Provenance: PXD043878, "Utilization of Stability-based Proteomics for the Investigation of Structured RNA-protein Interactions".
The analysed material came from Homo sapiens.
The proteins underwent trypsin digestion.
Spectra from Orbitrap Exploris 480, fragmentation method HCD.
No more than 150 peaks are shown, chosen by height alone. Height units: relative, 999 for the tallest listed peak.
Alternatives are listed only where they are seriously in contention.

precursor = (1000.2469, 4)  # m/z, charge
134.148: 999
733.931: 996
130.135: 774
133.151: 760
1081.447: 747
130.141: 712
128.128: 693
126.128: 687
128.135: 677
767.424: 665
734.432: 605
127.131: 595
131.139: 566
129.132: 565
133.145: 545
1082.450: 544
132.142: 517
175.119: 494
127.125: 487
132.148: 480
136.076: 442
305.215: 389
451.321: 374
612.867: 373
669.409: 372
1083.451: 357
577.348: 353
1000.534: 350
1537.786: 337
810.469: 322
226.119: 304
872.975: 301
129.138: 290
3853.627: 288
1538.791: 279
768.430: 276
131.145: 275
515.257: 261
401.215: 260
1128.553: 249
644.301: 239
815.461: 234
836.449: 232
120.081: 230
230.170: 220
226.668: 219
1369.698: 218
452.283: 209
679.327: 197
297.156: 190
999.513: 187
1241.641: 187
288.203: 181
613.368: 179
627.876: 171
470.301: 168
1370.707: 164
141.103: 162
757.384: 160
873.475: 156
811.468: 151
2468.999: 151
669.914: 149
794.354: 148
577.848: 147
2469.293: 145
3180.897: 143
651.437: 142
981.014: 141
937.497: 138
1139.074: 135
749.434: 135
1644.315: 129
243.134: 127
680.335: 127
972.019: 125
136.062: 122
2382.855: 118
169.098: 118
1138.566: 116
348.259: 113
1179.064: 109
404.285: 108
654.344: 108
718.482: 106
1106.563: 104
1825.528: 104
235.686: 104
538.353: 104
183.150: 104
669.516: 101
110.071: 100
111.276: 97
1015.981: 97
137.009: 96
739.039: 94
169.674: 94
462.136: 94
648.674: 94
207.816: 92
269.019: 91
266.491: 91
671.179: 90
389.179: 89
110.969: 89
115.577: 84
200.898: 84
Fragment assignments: 175.119 is y1, 401.215 is y3, 515.257 is y4, 644.301 is y5, 757.384 is y6, 1128.553 is y9, 1241.641 is y10, 1369.698 is y12, 1537.786 is y14, 470.301 is b3++, 577.348 is b5++, 612.867 is b6++, 669.409 is b7++, 733.931 is b8++, 815.461 is b9++, 872.975 is b10++, 937.497 is b11++, 981.014 is b12++, 1138.566 is b15++, 141.103 is PA-CO internal, 169.098 is PA internal, 226.119 is PAG internal, 243.134 is LE internal, 297.156 is PAGA internal, 136.076 is Y immonium, 305.215 is intact tag, 126.128 is tag reporter, 127.125 is tag reporter, 127.131 is tag reporter, 128.128 is tag reporter, 128.135 is tag reporter, 129.132 is tag reporter, 129.138 is tag reporter, 130.135 is tag reporter, 130.141 is tag reporter, 131.139 is tag reporter, 131.145 is tag reporter, 132.142 is tag reporter, 132.148 is tag reporter, 133.145 is tag reporter, 133.151 is tag reporter, 134.148 is tag reporter, 577.848 is b5++ isotope, 613.368 is b6++ isotope, 669.914 is b7++ isotope, 734.432 is b8++ isotope, 873.475 is b10++ isotope, 1139.074 is b15++ isotope, 1370.707 is y12 isotope, 1538.791 is y14 isotope
Likeliest peptide: (tmtpro)-K(tmtpro)MAVDALEYDESAEDANPAGALEEILENPER - near certain
Modifications: a TMTpro tag on the N-terminus and a TMTpro tag on K1 | Error: -4.4 ppm | Cleavages seen: 19 of 30 | Organism: Homo sapiens | Order not shown by the fragments: K1-A3, V4-D5, A13-D15, A16-N17, P18-A19, G20-A21, E23-I25, P29-E30